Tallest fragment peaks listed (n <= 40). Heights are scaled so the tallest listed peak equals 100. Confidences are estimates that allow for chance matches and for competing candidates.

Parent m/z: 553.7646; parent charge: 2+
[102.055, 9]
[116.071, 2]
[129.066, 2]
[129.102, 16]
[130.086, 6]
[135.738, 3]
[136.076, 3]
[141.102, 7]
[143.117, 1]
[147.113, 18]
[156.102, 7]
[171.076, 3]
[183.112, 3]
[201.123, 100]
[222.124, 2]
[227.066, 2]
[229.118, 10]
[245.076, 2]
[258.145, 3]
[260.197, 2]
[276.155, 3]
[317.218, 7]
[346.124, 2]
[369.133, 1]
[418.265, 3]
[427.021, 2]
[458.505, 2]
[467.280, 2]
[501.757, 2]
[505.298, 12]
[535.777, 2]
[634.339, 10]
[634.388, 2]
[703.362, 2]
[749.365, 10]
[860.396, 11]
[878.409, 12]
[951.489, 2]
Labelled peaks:
102.055: imm E
129.102: y_1-H2O
130.086: y_1-NH3
147.113: y_1
201.123: a_2
227.066: int(ED-H2O)
229.118: b_2
245.076: int(ED)
260.197: y_2
317.218: y_3
418.265: y_4
505.298: y_5
634.339: y_6
749.365: y_7
860.396: y_8-H2O
878.409: y_8
Proposed sequence: DIEDESTGLK
Estimated confidence: very strong
Lower-ranked matches: none
Monoisotopic mass: 1105.5139 Da
Mass error: +0.7 ppm
Share of listed intensity explained: 80%
Backbone bonds with an ion: 8 of 9
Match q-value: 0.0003
Observed mass: 1105.515 Da
Order taken from the database: D1-I2

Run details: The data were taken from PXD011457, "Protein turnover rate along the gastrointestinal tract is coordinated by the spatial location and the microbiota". Sample origin: Mus musculus. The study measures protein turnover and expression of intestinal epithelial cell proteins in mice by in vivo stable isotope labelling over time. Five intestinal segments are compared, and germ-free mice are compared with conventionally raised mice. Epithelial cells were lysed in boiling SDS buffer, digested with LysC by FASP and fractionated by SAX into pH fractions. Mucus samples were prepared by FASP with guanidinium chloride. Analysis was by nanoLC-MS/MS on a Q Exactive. Recorded for this sample: fraction: SAX fraction pH 3. Fragmentation type: HCD.